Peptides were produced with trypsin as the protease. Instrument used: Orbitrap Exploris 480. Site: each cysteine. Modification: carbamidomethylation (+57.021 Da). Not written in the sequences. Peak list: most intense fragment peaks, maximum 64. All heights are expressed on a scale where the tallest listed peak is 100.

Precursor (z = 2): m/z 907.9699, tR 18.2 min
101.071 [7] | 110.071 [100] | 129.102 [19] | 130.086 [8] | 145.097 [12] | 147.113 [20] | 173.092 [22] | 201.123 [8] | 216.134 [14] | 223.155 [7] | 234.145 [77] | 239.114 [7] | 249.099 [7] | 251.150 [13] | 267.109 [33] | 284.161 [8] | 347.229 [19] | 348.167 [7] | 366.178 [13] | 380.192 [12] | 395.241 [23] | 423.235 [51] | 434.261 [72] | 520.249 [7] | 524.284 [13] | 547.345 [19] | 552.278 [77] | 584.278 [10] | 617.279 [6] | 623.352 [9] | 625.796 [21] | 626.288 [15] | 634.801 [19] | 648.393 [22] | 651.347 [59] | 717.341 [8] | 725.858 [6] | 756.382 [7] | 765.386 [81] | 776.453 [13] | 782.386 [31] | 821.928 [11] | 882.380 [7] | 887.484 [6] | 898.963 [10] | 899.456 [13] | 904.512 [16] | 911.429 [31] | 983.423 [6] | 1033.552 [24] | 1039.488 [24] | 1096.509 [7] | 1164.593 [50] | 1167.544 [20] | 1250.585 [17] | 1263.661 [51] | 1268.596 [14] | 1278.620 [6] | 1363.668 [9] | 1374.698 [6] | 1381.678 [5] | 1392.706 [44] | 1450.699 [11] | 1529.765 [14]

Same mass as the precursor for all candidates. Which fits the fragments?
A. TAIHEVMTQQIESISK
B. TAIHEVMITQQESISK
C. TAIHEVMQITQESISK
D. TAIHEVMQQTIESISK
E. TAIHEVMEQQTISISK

Answer: E

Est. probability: 99%
Marked peaks: 101.071 = imm Q; 110.071 = imm H; 129.102 = y1-H2O; 130.086 = y1-NH3; 145.097 = a2; 147.113 = y1; 173.092 = b2; 201.123 = int IS; 216.134 = y2-H2O; 223.155 = int IH-CO; 234.145 = y2; 239.114 = int HE-CO; 249.099 = int HE-H2O; 251.150 = int IH; 267.109 = int HE; 347.229 = y3; 348.167 = int HEV-H2O; 366.178 = int HEV; 380.192 = int IHE; 395.241 = a4; 423.235 = b4; 434.261 = y4; 520.249 = b9²⁺; 524.284 = a5; 547.345 = y5; 552.278 = b5; 584.278 = b10²⁺; 623.352 = a6; 625.796 = b11-H2O²⁺; 626.288 = b11-NH3²⁺; 634.801 = b11²⁺; 648.393 = y6; 651.347 = b6; 725.858 = b13-H2O²⁺; 756.382 = y13-H2O²⁺; 765.386 = y13²⁺; 776.453 = y7; 782.386 = b7; 821.928 = y14²⁺; 887.484 = y8-NH3; 898.963 = precursor-H2O²⁺; 899.456 = precursor-NH3²⁺; 904.512 = y8; 911.429 = b8; 1033.552 = y9; 1039.488 = b9; 1164.593 = y10; 1167.544 = b10; 1250.585 = b11-H2O; 1263.661 = y11; 1268.596 = b11; 1363.668 = b12-H2O; 1374.698 = y12-H2O; 1381.678 = b12; 1392.706 = y12; 1450.699 = b13-H2O; 1529.765 = y13